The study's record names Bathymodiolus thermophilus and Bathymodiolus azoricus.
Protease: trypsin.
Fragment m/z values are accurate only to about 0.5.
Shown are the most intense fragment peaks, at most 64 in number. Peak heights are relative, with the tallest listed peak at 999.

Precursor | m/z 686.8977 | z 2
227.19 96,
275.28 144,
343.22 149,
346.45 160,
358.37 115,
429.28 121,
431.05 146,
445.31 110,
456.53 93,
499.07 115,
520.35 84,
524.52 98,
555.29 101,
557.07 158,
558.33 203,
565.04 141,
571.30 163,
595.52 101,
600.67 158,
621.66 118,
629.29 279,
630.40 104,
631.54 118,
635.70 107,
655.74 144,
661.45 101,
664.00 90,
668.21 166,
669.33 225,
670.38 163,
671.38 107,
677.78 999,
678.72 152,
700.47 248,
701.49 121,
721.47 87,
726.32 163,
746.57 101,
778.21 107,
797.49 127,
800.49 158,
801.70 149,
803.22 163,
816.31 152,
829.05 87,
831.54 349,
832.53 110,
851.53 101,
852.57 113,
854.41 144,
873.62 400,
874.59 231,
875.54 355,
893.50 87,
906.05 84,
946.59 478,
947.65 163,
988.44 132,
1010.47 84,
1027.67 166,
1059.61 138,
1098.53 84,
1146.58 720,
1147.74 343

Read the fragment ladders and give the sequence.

The precursor's neutral mass is 1371.781 Da, given m/z 686.8977 and charge 2+.

y ions, from the C-terminus, starting at water plus a proton (19.018):
y(n) 275.28: +256.26 = tentatively K/Q + K/Q
y(n) 346.45: +71.17 = A
y(n) 445.31: +98.86 = V
y(n) 558.33: +113.02 = L/I
y(n) 629.29: +70.96 = A
y(n) 700.47: +71.18 = A
y(n) 831.54: +131.07 = M
y(n) 946.59: +115.05 = D
y(n) 1059.61: +113.02 = L/I
y(n) 1146.58: +86.97 = S
Last y -> MH+ (whole peptide): 226.21 = a mass that would fit E + P, or L/I + L/I

Series: b; read from: N-terminus; start: a proton (1.007):
b2 227.19: +226.18 = a mass that would fit E + P, or L/I + L/I
b(n) 1027.67: +800.48 = an unresolved gap
b(n) 1098.53: +70.86 = A
Remaining mass between the last b ion and MH+ - H2O: 256.25 = tentatively K/Q + K/Q

Partial sequence: {226.18}SLDMAALVA{256.26}. Any L could be I.

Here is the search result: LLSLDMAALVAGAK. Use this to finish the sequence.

226.18 Da is LL, whose residues add up to 226.168.
256.26 Da is GAK, whose residues add up to 256.154.
Calculated mass 1371.780 Da; observed 1371.781 Da.

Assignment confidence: 99%
Assigned peaks: b2 227.19, y3 275.28, y4 346.45, y5 445.31, y6 558.33, y7 629.29, y7 isotope 630.40, p-18^2 677.78, y8 700.47, y8 isotope 701.49, b8-18 797.49, y9 831.54, y9 isotope 832.53, y10 946.59, y10 isotope 947.65, b10 1027.67, y11 1059.61, b11 1098.53, y12 1146.58, y12 isotope 1147.74